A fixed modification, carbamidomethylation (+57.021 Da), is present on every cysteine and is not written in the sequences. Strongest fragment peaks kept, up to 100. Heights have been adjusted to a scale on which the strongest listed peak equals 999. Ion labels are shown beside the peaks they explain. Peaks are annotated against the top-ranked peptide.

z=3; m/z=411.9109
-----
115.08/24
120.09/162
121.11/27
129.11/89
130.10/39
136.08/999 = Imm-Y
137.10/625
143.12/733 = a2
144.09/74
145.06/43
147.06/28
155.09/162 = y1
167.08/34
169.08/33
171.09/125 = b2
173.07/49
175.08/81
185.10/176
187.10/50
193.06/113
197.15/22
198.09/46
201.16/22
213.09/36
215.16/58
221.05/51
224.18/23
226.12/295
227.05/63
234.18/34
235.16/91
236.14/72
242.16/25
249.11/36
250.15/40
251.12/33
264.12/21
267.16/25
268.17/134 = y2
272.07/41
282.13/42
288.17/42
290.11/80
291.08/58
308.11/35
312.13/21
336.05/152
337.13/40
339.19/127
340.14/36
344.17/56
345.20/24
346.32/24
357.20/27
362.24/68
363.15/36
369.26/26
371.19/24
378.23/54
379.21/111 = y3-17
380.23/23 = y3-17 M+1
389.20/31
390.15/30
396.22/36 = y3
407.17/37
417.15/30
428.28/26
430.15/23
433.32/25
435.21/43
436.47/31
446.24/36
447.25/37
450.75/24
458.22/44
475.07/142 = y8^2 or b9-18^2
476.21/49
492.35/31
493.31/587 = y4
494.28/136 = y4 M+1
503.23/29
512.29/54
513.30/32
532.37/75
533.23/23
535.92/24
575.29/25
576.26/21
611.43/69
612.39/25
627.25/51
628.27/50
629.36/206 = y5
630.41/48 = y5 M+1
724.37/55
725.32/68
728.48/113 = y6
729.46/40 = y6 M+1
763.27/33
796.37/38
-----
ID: AVDGYVK(+8.01)PQIK(+8.01) (0.99)
Chemical formula: C44[13C]12H92N10[15N]4O16
Error: +0.7 ppm
Intensity explained: 43%
Neutral mass: 1232.711 Da

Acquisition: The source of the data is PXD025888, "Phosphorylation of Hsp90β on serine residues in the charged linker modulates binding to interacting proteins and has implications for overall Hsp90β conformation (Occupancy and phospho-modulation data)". The sample originates from Homo sapiens. Note that the instrument was Orbitrap Fusion. MS2 resolution: low (0.5 m/z tolerance).